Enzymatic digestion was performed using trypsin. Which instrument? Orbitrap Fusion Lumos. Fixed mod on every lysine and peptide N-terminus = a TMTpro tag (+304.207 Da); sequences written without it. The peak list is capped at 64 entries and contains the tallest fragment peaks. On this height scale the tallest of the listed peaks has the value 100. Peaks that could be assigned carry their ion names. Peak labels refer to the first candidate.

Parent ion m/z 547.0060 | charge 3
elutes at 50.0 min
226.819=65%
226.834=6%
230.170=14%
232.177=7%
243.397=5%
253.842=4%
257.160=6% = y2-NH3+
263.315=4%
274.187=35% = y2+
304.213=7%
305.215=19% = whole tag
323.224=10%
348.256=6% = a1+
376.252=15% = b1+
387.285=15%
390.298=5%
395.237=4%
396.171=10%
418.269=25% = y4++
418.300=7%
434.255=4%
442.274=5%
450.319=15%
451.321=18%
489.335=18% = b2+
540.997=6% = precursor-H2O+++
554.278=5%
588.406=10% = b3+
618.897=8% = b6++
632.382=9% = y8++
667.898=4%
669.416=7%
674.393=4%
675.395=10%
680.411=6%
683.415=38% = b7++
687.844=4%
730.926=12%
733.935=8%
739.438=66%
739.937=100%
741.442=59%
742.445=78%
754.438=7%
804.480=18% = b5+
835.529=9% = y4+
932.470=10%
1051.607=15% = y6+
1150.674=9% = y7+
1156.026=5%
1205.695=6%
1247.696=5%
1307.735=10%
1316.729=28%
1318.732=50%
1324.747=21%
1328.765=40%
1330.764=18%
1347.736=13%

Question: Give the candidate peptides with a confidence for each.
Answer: ALVTDKEVR
Reliability: almost certain, 99%

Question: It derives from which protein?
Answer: histidine kinase (pilS, Q6MMW1), residues 449 to 457.

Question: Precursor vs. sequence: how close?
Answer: From the calculated m/z, 547.0060, an error of 0.0 ppm follows.